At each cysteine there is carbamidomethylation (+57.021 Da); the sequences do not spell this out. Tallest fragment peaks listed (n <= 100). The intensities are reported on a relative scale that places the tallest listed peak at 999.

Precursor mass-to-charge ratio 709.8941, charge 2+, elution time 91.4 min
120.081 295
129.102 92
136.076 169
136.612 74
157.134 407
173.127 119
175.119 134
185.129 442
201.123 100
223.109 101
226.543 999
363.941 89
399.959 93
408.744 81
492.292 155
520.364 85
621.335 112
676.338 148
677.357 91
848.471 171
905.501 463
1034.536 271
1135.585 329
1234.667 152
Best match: AIVTEGGWIGLFR - 99%
Modifications: none
Monoisotopic mass: 1417.7718 Da
Bonds covered: 7 of 12
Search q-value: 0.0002
Neutral mass: 1417.774 Da
Annotated peaks: {"immonium F": 120.081, "a2": 157.134, "internal VT-CO": 173.127, "y1": 175.119, "b2": 185.129, "internal VT": 201.123, "y4": 492.292, "y7": 848.471, "y8": 905.501, "y9": 1034.536, "y10": 1135.585, "y11": 1234.667}

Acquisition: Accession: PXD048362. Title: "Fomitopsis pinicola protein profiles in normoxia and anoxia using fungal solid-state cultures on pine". In terms of species, the sample is from Fomitopsis pinicola. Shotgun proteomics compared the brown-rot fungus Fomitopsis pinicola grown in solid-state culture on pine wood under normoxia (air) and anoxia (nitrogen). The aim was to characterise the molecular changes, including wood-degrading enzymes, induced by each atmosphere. Peptides were generated by digestion with trypsin. What were the spectra measured on? Orbitrap Exploris 480.